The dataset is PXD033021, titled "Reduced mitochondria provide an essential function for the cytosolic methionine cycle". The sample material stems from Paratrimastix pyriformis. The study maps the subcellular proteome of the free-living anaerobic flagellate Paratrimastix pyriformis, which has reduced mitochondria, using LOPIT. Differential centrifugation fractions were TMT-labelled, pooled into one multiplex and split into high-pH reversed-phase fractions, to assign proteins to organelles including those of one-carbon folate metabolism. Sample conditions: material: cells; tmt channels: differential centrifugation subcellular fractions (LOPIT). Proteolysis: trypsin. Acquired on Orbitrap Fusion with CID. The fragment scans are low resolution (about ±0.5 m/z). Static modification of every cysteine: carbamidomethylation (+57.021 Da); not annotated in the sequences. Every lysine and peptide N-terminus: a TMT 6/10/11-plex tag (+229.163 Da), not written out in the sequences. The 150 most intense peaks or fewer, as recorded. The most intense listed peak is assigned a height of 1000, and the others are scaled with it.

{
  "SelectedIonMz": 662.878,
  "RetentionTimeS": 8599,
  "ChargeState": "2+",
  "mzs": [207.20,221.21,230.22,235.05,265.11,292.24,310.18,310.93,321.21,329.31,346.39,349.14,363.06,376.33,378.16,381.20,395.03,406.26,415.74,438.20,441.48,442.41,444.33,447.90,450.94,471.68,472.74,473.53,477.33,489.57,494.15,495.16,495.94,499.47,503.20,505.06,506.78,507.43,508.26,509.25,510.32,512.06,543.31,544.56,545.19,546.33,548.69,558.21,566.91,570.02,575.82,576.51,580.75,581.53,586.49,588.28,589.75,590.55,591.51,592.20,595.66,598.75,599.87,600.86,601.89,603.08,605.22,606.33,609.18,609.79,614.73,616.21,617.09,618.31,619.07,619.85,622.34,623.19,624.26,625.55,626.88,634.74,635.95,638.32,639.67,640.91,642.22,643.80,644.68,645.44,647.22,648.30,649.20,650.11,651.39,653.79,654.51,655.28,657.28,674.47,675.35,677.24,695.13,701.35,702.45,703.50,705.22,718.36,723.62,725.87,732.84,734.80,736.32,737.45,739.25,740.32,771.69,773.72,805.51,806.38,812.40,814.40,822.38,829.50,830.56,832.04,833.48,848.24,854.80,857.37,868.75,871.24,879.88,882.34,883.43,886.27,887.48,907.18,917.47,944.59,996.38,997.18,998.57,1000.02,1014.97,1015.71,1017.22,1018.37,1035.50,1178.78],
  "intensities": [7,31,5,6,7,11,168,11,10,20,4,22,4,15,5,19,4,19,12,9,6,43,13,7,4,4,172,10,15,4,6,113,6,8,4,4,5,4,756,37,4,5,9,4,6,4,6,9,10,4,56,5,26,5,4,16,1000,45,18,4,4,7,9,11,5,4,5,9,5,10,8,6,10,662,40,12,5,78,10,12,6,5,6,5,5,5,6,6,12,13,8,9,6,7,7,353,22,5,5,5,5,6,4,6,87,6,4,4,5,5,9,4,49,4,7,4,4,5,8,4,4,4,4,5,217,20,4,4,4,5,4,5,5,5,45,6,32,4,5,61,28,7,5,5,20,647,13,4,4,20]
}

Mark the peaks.
y3 (310.18), y6 (495.16), y7 (623.19), y8 (736.32), y9 (883.43), y10 (996.38), b1 (329.31), b2 (442.41), b4 (702.45), b5 (830.56), b6 (887.48), b7 (944.59), b8 (1015.71), prec-H2O++ (653.79), y7 isotope (624.26), b4 isotope (703.50), y8 isotope (737.45), y10 isotope (997.18)

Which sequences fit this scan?
VLFLQGGAYGA
Confidence: 0.99

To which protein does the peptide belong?
Phosphoserine aminotransferase (PAPYR_1542, A0ABQ8URU9), residues 73 to 83.

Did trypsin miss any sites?
Count: 0.

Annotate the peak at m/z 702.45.
m/z 702.45, ion b4, the first 4 residues (VLFL), charge 1+.

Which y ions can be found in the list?
y3, y6, y7, y8, y9 and y10.